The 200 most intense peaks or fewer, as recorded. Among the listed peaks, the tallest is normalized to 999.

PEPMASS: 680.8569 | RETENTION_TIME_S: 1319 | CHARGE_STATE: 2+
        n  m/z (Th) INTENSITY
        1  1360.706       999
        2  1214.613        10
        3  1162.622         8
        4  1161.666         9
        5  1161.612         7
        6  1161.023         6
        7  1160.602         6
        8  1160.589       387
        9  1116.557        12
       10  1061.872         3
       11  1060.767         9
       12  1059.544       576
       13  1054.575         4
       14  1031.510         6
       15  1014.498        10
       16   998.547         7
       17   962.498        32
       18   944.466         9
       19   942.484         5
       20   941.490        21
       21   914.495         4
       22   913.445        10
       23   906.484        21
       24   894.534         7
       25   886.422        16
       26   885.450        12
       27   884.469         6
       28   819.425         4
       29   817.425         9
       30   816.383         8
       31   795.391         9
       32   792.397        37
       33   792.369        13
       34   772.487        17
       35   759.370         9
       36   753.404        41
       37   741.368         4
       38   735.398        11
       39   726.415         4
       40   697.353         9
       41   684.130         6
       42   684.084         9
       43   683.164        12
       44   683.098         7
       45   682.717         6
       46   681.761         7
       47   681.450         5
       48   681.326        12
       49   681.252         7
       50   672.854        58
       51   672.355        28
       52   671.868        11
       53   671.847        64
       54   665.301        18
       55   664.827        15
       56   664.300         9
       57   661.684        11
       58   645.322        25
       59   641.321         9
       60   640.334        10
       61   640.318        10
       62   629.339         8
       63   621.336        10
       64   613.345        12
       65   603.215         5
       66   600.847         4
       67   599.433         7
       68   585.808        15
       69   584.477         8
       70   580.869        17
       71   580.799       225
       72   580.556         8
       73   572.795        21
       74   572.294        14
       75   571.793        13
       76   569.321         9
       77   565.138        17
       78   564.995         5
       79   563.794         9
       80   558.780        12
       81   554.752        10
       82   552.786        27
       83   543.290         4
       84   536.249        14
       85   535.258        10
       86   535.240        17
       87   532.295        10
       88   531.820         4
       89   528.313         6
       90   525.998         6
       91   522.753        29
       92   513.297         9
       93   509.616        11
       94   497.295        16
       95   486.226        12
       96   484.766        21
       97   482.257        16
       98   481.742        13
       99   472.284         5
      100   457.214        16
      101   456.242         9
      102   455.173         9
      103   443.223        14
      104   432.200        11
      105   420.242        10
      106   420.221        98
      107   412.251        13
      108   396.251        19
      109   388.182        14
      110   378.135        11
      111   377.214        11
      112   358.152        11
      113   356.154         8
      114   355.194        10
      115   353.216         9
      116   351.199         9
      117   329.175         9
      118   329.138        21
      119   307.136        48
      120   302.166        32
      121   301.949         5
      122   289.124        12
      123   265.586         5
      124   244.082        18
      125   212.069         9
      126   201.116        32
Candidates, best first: {"SITPGLKEDLC[Carbamidomethyl]K": 0.75}
Peaks accounted for: 307.136 -> y2 +C[Carbamidomethyl]K | 420.221 -> y3 +L | 535.258 -> y4 +D | 664.300 -> y5 +E | 792.397 -> y6 +K | 962.498 -> y8 +GL | 481.742 -> y8^2+ | 1059.544 -> y9 +P | 1160.589 -> y10 +T | 580.799 -> y10^2+ | 302.166 -> b3 +SIT | 456.242 -> b5 +PG | 569.321 -> b6 +L | 941.490 -> b9 +KED | 1054.575 -> b10 +L | 1214.613 -> b11 +C[Carbamidomethyl] | 388.182 -> y6-NH3^2+ | 944.466 -> y8-H2O | 571.793 -> y10-H2O^2+ | 572.294 -> y10-NH3^2+ | 671.847 -> parent-H2O^2+ | 1360.706 -> parent

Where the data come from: The peptides come from proteins digested with trypsin.